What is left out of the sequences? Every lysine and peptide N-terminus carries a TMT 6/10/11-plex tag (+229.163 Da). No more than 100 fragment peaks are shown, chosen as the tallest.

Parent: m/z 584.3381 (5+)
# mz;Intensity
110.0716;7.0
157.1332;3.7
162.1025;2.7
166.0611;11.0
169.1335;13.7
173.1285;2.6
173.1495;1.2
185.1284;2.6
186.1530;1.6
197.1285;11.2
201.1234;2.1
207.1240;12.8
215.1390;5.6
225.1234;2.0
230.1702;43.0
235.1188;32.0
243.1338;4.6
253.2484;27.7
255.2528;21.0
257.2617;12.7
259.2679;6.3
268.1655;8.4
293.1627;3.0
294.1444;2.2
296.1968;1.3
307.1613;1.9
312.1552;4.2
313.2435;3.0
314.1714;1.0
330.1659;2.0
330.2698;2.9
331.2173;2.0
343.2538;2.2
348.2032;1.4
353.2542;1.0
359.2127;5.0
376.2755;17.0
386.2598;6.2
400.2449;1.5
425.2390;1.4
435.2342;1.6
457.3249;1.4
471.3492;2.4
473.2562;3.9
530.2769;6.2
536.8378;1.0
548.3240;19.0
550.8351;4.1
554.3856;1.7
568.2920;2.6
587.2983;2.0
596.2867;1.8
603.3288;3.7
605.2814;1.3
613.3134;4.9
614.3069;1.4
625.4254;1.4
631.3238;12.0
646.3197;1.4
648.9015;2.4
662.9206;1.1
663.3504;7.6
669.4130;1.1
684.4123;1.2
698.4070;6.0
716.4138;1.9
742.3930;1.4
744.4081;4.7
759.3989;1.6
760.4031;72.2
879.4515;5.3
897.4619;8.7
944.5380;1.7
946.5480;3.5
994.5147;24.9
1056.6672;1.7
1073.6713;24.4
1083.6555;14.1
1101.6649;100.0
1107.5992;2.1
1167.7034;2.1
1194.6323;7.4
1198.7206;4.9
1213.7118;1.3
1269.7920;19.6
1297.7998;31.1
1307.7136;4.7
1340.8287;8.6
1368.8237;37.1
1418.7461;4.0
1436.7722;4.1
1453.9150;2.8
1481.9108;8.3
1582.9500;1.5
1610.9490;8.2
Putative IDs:
- ENGTLKPVAIELSLPHPDGDK	99%
Chemical formula: C122[13C]12H220N29[15N]3O39
Error: +0.4 ppm
Bond coverage: 18 of 20
Stretches of unproven order: V8-A9, G19-D20
Fragment assignments: 110.07 -> immonium H, 157.13 -> internal-AI-CO, 169.13 -> internal-PV-CO, 173.13 -> internal-LS-CO, 185.13 -> internal-AI, 197.13 -> internal-PV, 201.12 -> internal-LS, 207.12 -> internal-PH-CO, 215.14 -> internal-TL, 225.12 -> internal-IE-H2O, 230.17 -> cleaved tag, 235.12 -> internal-PH, 243.13 -> internal-IE, 268.17 -> internal-PVA, 312.16 -> internal-ELS-H2O, 314.17 -> internal-AIE, 330.17 -> internal-ELS, 331.22 -> a1, 348.20 -> internal-LPH, 359.21 -> b1, 376.28 -> y1, 435.23 -> internal-SLPH, 471.35 -> internal-LK, 473.26 -> b2, 530.28 -> b3, 548.32 -> y3, 554.39 -> internal-KPV, 603.33 -> a4, 613.31 -> b4-H2O, 625.43 -> internal-KPVA, 631.32 -> b4, 646.32 -> y4-NH3, 663.35 -> y4, 716.41 -> a5, 742.39 -> y5-H2O, 744.41 -> b5, 760.40 -> y5, 879.45 -> y6-H2O, 897.46 -> y6, 994.51 -> y7, 1073.67 -> a6, 1083.66 -> b6-H2O, 1101.66 -> b6, 1107.60 -> y8, 1194.63 -> y9, 1198.72 -> b7, 1307.71 -> y10, 1340.83 -> a9, 1368.82 -> b9, 1418.75 -> y11-H2O, 1453.92 -> a10, 1481.91 -> b10, 1582.95 -> a11, 1610.95 -> b11

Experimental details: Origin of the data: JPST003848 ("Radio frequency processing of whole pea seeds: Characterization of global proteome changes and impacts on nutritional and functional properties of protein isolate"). Organism: Lathyrus oleraceus subsp. oleraceus. Experimental condition: material: seed protein isolate. The sample was digested using trypsin. What were the spectra measured on? Q Exactive.